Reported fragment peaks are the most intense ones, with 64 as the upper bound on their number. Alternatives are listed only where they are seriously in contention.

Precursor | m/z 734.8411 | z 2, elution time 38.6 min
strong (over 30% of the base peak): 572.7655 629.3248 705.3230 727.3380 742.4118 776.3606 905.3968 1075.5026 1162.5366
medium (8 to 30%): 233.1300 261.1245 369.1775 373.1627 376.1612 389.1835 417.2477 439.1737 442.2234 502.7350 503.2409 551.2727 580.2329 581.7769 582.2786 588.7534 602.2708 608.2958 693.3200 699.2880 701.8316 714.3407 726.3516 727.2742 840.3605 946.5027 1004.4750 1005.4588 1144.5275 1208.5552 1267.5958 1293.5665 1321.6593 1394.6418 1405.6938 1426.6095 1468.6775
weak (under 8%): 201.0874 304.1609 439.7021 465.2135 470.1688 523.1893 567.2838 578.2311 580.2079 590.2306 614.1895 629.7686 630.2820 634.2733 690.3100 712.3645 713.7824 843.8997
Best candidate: M[Oxidation]LDM[Oxidation]GFIPDIER [0.99]
Mods: oxidation on M1 and oxidation on M4; Calculated mass: 1467.6738 Da; Explained intensity: 31%; Backbone bonds with an ion: 8 of 11; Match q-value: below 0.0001; Source protein: DEAD-box ATP-dependent RNA helicase RhpA (rhlB, A0A0H3C8I9); Protein positions: 159-170; Organism: Caulobacter vibrioides; Precursor neutral mass: 1467.668 Da; Residues whose order the peaks leave open: D3-M4, P8-D9, E11-R12
Marked peaks:
233.1300	a2
261.1245	b2
304.1609	y2
417.2477	y3
465.2135	internal M[Oxidation]GFI
523.1893	b4
580.2079	b5
629.3248	y5
699.2880	a6
727.2742	b6
742.4118	y6
776.3606	b7-CH4SO
840.3605	b7
946.5027	y8
1208.5552	y10
1321.6593	y11
1468.6775	p

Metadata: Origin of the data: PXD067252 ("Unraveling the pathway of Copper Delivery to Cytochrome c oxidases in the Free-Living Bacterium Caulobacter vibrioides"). Derived from Caulobacter vibrioides NA1000. Recorded for this sample: strain: NA1000; material: whole cells. Enzyme: trypsin. Instrument: timsTOF Pro.